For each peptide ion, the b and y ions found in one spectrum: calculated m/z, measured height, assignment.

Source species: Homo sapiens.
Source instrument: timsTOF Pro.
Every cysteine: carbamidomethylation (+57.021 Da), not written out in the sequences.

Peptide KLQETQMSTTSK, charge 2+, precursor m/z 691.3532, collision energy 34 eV
BEGIN PEAKS
[1253.6042,229] (y11)
[1140.5201,346] (y10)
[1012.4615,112] (y9)
[883.4189,319] (y8)
[859.4342,234] (b7)
[782.3713,649] (y7)
[728.3937,426] (b6)
[654.3127,410] (y6)
[600.3351,133] (b5)
[523.2722,388] (y5)
[499.2875,383] (b4)
[436.2402,1000] (y4)
[335.1925,383] (y3)
END PEAKS

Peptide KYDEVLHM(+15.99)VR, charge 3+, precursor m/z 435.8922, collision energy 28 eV
BEGIN PEAKS
[1014.5037,453] (y8)
[899.4767,323] (y7)
[885.4465,248] (b7)
[770.4341,1000] (y6)
[671.3657,621] (y5)
[589.2872,764] (y9^2)
[566.2788,559] (b9^2)
[558.2817,453] (y4)
[536.2351,410] (b4)
[421.2228,373] (y3)
[279.6445,932] (y4^2)
[274.1874,826] (y2)
END PEAKS

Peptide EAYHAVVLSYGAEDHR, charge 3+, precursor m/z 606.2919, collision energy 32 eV
BEGIN PEAKS
[883.4672,126] (b8)
[847.3693,244] (y7)
[770.3832,323] (b7)
[684.3060,1000] (y6)
[671.3148,315] (b6)
[623.3148,315] (y11^2)
[572.2463,496] (b5)
[556.2474,210] (y4)
[501.2092,231] (b4)
[312.1779,672] (y2)
END PEAKS

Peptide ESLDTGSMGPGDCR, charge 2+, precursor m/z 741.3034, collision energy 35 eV
BEGIN PEAKS
[1152.4408,597] (y11)
[1037.4139,409] (y10)
[936.3662,143] (y9)
[879.3447,851] (y8)
[878.3560,552] (b9)
[661.2722,896] (y6)
[604.2508,831] (y5)
[603.2620,370] (b6)
[450.1765,1000] (y3)
[335.1496,383] (y2)
END PEAKS

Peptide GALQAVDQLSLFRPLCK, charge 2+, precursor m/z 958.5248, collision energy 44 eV
BEGIN PEAKS
[1475.8040,347] (y12)
[1399.7693,412] (b13)
[1376.7355,477] (y11)
[1261.7085,171] (y10)
[1133.6499,265] (y9)
[1020.5659,1000] (y8)
[933.5339,271] (y7)
[896.4836,241] (b9)
[783.3995,229] (b8)
[673.3814,535] (y5)
[655.3409,765] (b7)
[540.3140,724] (b6)
[517.2803,394] (y4)
[441.2456,494] (b5)
[420.2275,288] (y3)
END PEAKS

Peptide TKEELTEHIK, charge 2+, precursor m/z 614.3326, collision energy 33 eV
BEGIN PEAKS
[998.5153,737] (y8)
[869.4727,88] (y7)
[740.4301,421] (y6)
[627.3461,386] (y5)
[601.3192,468] (b5)
[359.1925,1000] (b3)
END PEAKS

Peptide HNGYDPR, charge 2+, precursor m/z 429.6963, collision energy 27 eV
BEGIN PEAKS
[721.3264,543] (y6)
[607.2834,594] (y5)
[587.2208,551] (b5)
[472.1939,471] (b4)
[387.1987,753] (y3)
[272.1717,515] (y2)
[252.1091,1000] (b2)
END PEAKS